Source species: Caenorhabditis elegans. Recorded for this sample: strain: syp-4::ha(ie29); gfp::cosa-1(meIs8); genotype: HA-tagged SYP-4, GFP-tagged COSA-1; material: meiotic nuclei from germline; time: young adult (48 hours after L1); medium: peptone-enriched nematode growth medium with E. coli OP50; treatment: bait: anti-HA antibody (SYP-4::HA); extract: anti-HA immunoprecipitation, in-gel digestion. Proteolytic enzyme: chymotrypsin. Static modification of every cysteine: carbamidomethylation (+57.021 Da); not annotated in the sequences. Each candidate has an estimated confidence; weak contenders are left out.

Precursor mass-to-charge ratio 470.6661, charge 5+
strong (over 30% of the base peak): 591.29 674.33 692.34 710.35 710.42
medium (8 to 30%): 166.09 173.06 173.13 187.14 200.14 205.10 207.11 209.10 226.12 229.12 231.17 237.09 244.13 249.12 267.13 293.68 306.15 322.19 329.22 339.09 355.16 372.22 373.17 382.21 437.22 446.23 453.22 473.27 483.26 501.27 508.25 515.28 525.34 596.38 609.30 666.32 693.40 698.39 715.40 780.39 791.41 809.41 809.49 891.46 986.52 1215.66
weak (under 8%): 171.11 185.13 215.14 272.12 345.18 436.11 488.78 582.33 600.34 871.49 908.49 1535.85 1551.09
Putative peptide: ITKDGVTVAKSIDLKDKYQNL (90%)
Intensity explained: 11%
Backbone bonds with an ion: 6 of 20
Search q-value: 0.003
Source protein: Chaperonin homolog Hsp-60, mitochondrial (hsp-60, P50140)
Location: 64-84
Protein's organism: Caenorhabditis elegans
Measured neutral mass: 2348.294 Da
Specificity: one end was not made by the enzyme
Order taken from the database: I1-T2, K3-G5, V6-T7, A9-L14, D16-L21
Fragment matches:
515.28 b5
715.40 b7
446.23 y7-NH3++
187.14 a2
229.12 y2-NH3
780.39 y6
891.46 y7-NH3
215.14 b2
1535.85 y13
908.49 y7